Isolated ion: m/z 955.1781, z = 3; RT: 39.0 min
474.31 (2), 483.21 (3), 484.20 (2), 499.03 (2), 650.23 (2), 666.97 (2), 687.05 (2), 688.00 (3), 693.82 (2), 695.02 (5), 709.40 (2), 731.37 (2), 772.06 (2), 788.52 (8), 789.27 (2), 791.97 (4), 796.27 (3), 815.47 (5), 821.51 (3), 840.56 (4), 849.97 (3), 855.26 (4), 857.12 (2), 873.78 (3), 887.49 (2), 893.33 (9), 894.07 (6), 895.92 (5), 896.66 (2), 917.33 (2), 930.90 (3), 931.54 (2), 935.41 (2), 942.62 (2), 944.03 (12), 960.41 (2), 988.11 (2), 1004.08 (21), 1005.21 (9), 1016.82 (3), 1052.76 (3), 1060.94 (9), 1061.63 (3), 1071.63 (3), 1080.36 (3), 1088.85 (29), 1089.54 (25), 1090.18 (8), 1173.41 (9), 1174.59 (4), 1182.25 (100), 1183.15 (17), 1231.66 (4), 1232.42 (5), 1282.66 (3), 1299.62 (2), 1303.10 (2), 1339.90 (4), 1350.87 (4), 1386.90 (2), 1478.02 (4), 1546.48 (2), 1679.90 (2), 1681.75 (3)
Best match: ANDTVWGLAQQHGVSVQSIEKLNQIK, probability 99%
Modifications: none
Theoretical neutral mass: 2862.4988 Da
Mass error: +4.8 ppm
Share of listed intensity explained: 46%
Bonds covered: 8 of 25
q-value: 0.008
From protein: Extracellular protein, NlpC/P60 family,gamma-D-glutamate-meso-diaminopimelate muropeptidase (lp_2162, F9UQA0)
Organism: Lactiplantibacillus plantarum
Residues the ladder does not order: A1-N2, D3-T4, G7-L8, A9-Q11, G13-Q17, S18-K26
Peak assignments: 1182.25 -> y21^2+; 1088.85 -> y20^2+; 1004.08 -> y18^2+; 1060.94 -> y19^2+ or b20^2+; 1173.41 -> y21-18^2+ or b22-17^2+; 1231.66 -> y22^2+; 1339.90 -> y24^2+; 483.21 -> b5-18; 772.06 -> y14^2+; 896.66 -> b17^2+; 1679.90 -> y15

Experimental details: Sample from Lactiplantibacillus plantarum WCFS1. Recorded for this sample: strain: WCFS1; material: culture supernatant proteins; medium: chemically defined medium; extract: TCA precipitation, SDS-PAGE gel slices; genotype: wild type; fraction: gel slice 3. Digestion protease: trypsin. Fragment spectra were generated by CID and measured on LTQ Orbitrap. Fragment masses are of low resolution, good to about 0.5 m/z.